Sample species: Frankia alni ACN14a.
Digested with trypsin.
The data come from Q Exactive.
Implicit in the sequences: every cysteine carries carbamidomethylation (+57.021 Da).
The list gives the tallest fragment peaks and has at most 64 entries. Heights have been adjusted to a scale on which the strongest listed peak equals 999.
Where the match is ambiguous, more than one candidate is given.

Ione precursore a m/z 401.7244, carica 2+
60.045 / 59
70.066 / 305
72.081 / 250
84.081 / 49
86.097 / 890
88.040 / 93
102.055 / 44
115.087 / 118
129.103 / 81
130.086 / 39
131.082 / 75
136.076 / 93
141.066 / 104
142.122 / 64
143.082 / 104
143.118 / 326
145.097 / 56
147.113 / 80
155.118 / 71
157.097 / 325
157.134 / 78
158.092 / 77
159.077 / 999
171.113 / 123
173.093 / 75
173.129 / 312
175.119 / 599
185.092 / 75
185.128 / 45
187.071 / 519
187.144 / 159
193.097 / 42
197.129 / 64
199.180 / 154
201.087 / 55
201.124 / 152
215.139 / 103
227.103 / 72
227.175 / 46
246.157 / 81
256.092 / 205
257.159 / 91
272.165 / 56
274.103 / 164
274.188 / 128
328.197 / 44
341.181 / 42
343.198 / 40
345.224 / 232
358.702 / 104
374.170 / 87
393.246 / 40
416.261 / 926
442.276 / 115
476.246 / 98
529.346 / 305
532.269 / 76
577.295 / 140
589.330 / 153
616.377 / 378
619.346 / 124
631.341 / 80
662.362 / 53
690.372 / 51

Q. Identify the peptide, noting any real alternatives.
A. DASLAAVR
Probability correct: 99%

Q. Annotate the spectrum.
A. y1 175.119 | y2 274.188 | y3 345.224 | y4 416.261 | y5 529.346 | y6 616.377 | b2 187.071 | b3 274.103 | y1-NH3 158.092 | y2-NH3 257.159 | y3-NH3 328.197 | b3-H2O 256.092 | a1 88.040 | a2 159.077 | AA-CO internal 115.087 | AA internal 143.082 | AV-CO internal 143.118 | LA-CO internal 157.134 | AV internal 171.113 | SL-CO internal 173.129 | LA internal 185.128 | SL internal 201.124 | ASLA internal 343.198 | Imm-S 60.045 | Imm-V 72.081 | Imm-L/I 86.097

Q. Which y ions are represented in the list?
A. y1, y2, y3, y4, y5 and y6.